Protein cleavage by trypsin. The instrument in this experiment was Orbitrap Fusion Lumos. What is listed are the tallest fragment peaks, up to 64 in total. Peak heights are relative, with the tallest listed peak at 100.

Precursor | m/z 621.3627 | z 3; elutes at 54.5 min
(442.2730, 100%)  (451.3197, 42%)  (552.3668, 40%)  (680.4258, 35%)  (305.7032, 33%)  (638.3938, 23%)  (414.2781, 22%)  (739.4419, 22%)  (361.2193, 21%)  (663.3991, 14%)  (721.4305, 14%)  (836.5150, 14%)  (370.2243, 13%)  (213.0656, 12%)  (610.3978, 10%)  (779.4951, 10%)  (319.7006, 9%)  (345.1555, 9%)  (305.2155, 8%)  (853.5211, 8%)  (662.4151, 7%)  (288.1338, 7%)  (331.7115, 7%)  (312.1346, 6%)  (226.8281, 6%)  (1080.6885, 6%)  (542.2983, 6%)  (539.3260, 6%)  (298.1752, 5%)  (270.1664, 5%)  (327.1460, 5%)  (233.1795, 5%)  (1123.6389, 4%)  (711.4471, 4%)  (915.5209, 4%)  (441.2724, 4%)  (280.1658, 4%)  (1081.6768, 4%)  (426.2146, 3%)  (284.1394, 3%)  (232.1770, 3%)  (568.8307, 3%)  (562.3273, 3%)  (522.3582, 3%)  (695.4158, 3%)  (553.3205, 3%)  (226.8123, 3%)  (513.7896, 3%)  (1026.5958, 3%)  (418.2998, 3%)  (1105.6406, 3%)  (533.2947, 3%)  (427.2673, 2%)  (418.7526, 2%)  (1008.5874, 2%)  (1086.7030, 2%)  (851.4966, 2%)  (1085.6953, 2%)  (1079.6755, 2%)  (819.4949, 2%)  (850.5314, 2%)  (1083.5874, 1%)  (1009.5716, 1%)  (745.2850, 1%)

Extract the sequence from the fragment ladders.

The 3+ precursor at m/z 621.3627 corresponds to a neutral mass of 1861.066 Da.

Start at 19.018 (water plus a proton) and follow the y series from the C-terminus:
y1 451.3197: +432.3019 = K(+304.21)
y2 552.3668: +101.0471 = T
y3 680.4258: +128.0590 = Q
y4 779.4951: +99.0693 = V
y5 836.5150: +57.0199 = G
y6 1026.5958: +190.0808 = W(+3.99)
y7 1123.6389: +97.0431 = P
Subtracting the last y ion from MH+: 738.43 = residues not identified by this step

b ladder, starting at 1.007 for a proton, read from the N-terminus:
b1 442.2730: +441.2657 = H with the terminal +304.21
b2 539.3260: +97.0530 = P
b3 638.3938: +99.0678 = V
b4 739.4419: +101.0481 = T
b? 1083.5874: +344.1455 = residues not identified by this step

Matched peptide: [TMTpro]-HPVTPW[Trp->Kynurenin]GVQTK[TMTpro]. Calculated mass: 1861.071 Da.

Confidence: 0.90
Interpreted peaks:
ion	m/z
b2^2	270.1664
int. PVT-H2O	280.1658
int. PW[Trp->Kynurenin]	288.1338
int. PVT	298.1752
intact tag	305.2155
b3^2	319.7006
y3-H2O^2	331.7115
int. PW[Trp->Kynurenin]G	345.1555
b4-H2O^2	361.2193
b4^2	370.2243
a1	414.2781
b5^2	418.7526
b1	442.2730
y1	451.3197
b6^2	513.7896
b7-H2O^2	533.2947
b2	539.3260
b7^2	542.2983
y2	552.3668
y7-H2O^2	553.3205
y7^2	562.3273
a3	610.3978
b3	638.3938
y3-H2O	662.4151
y3-NH3	663.3991
y3	680.4258
a4	711.4471
b4-H2O	721.4305
b4	739.4419
y4	779.4951
y5-NH3	819.4949
y5	836.5150
y6-H2O	1008.5874
y6-NH3	1009.5716
y6	1026.5958
b7	1083.5874
y7-H2O	1105.6406
y7	1123.6389